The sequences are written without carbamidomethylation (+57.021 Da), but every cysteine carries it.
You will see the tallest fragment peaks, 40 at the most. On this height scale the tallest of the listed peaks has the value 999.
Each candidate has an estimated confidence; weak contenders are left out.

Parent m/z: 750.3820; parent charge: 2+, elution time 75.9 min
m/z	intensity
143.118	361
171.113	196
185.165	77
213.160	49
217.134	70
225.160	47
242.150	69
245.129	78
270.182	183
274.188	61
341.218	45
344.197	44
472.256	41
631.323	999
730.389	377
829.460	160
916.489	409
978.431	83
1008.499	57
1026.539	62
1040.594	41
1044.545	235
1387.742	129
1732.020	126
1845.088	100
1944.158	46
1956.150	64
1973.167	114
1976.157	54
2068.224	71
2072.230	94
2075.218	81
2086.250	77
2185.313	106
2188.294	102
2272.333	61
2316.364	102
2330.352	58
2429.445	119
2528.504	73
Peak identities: [(978.431, "y9")]
Proposed sequence: [Gln->pyro-Glu]-QIALIDEISGGNMR (60%)

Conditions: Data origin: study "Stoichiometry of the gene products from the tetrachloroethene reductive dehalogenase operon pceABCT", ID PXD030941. Digestion enzyme: trypsin. The mass spectrometer used for acquisition was Orbitrap Exploris 480.